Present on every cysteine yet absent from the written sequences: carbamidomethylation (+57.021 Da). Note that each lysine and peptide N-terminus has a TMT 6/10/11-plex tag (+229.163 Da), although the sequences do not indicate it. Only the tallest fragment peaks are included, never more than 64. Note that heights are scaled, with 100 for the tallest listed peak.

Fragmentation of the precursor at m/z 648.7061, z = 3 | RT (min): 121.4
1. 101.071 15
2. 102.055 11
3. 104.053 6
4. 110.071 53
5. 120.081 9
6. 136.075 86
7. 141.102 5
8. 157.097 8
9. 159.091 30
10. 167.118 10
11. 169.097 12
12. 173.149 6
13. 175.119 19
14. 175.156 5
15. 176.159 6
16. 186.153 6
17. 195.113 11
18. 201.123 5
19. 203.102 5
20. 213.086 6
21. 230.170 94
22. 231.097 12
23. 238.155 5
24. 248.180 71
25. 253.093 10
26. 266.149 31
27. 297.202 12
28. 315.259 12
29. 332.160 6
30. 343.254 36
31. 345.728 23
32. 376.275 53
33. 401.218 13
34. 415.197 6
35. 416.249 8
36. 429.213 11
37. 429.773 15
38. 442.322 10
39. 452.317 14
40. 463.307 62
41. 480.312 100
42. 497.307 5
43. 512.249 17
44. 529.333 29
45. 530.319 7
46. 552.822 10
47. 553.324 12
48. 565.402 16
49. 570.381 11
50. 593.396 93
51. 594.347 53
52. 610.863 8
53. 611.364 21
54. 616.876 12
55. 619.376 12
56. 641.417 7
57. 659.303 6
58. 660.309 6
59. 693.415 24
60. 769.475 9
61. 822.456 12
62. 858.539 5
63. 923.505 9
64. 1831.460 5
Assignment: LHIPPAYTEVMSK
Probability: 99%
Chemical formula: C84[13C]8H148N18[15N]2O23S
Bond coverage: 11 of 12
Species: Mus musculus
Neutral mass: 1943.096 Da
Residues the ladder does not order: P5-A6
Peaks accounted for:
1. 101.071 15 unknown
2. 102.055 11 E immonium
3. 104.053 6 M immonium
4. 110.071 53 H immonium
5. 120.081 9 unknown
6. 136.075 86 Y immonium
7. 141.102 5 internal PA-28
8. 157.097 8 unknown
9. 159.091 30 unknown
10. 167.118 10 internal PP-28
11. 169.097 12 internal PA
12. 173.149 6 unknown
13. 175.119 19 unknown
14. 175.156 5 unknown
15. 176.159 6 unknown
16. 186.153 6 unknown
17. 195.113 11 internal PP
18. 201.123 5 unknown
19. 203.102 5 internal TE-28
20. 213.086 6 internal TE-18
21. 230.170 94 intact tag
22. 231.097 12 internal TE
23. 238.155 5 unknown
24. 248.180 71 unknown
25. 253.093 10 unknown
26. 266.149 31 internal PPA
27. 297.202 12 b3(2+)
28. 315.259 12 a1
29. 332.160 6 internal PAY
30. 343.254 36 b1
31. 345.728 23 b4(2+)
32. 376.275 53 y1
33. 401.218 13 unknown
34. 415.197 6 unknown
35. 416.249 8 unknown
36. 429.213 11 internal PPAY
37. 429.773 15 b6(2+)
38. 442.322 10 unknown
39. 452.317 14 a2
40. 463.307 62 y2
41. 480.312 100 b2
42. 497.307 5 unknown
43. 512.249 17 unknown
44. 529.333 29 unknown
45. 530.319 7 unknown
46. 552.822 10 b8-18(2+)
47. 553.324 12 b8-18(2+) iso1
48. 565.402 16 a3
49. 570.381 11 unknown
50. 593.396 93 b3
51. 594.347 53 y3
52. 610.863 8 unknown
53. 611.364 21 unknown
54. 616.876 12 unknown
55. 619.376 12 unknown
56. 641.417 7 unknown
57. 659.303 6 internal PPAYTE
58. 660.309 6 unknown
59. 693.415 24 y4
60. 769.475 9 unknown
61. 822.456 12 y5
62. 858.539 5 b6
63. 923.505 9 y6
64. 1831.460 5 unknown

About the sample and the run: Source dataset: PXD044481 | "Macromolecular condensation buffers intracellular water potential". The sample was taken from Mus musculus. Conditions of this sample: material: primary lung fibroblasts; tmt channels: control, hypoosmotic, hyperosmotic, low temperature, high temperature (duplicates) mixed in one run. The enzyme used for digestion was trypsin. These are HCD spectra acquired on Q Exactive.